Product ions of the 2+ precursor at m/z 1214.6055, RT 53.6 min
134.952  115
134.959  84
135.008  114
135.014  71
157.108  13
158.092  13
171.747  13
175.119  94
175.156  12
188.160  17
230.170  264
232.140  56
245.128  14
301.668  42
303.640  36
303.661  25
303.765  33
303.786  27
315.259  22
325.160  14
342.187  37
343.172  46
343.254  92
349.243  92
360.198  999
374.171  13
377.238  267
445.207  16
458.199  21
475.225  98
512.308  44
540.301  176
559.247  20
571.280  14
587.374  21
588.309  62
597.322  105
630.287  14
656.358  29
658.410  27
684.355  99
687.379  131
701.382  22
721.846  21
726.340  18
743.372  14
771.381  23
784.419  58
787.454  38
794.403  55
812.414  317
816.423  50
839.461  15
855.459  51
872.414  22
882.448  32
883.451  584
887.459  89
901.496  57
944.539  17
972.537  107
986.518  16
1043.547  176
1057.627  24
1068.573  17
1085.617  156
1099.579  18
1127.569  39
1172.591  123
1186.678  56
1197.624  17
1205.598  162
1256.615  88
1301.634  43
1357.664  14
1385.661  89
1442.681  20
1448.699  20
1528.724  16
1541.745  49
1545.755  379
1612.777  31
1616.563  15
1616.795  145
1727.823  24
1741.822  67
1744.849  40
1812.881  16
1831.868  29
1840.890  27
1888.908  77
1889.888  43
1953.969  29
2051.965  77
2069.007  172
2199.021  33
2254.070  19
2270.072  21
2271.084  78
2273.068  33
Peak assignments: 157.11 y(1)-H2O, 158.09 y(1)-NH3, 175.12 y(1), 230.17 whole tag, 232.14 y(2), 245.13 internal PF, 342.19 y(3)-H2O, 343.17 y(3)-NH3, 349.24 a(1), 360.20 y(3), 374.17 internal PFE, 377.24 b(1), 445.21 internal APFE, 458.20 y(4)-NH3, 475.23 y(4), 512.31 a(2), 540.30 b(2), 571.28 y(5)-NH3, 588.31 y(5), 597.32 b(3), 656.36 a(4), 684.36 b(4), 687.38 y(6), 784.42 a(5), 794.40 b(5)-H2O, 812.41 b(5), 816.42 y(7), 855.46 a(6), 883.45 b(6), 887.46 y(8), 986.52 y(9), 1043.55 y(10), 1099.58 a(8), 1127.57 b(8), 1172.59 y(11), 1205.60 p-H2O 2+, 1256.62 b(9), 1301.63 y(12), 1357.66 a(10), 1385.66 b(10), 1442.68 b(11), 1448.70 y(13), 1528.72 y(14)-NH3, 1541.75 b(12), 1545.76 y(14), 1612.78 b(13), 1616.80 y(15), 1727.82 y(16)-NH3, 1741.82 b(14), 1744.85 y(16), 1831.87 y(17), 1840.89 b(15), 1888.91 y(18), 1953.97 b(16), 2051.97 y(19), 2069.01 b(17), 2254.07 b(19)
Peptide call: (+229.16)-FYGSQAPFEEGVAEVLDQGR
Match probability: 99%
Alternative assignments: none found
Cleavages seen: 19 of 19
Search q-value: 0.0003
From protein: Homocysteine S-methyltransferase family protein (DQK91_19640, A0A6P1ZD00)
Position in protein: 207-226
Organism: Oceanidesulfovibrio marinus
Measured neutral mass: 2427.196 Da
Residues the ladder does not order: none

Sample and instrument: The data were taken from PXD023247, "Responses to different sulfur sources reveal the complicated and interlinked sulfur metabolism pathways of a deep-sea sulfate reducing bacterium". The biological material was derived from Oceanidesulfovibrio marinus. Experimental condition: run type: fraction series; strain: CS1; material: cells. Protein digestion was performed with trypsin. MS/MS on Q Exactive Plus, fragmentation by HCD.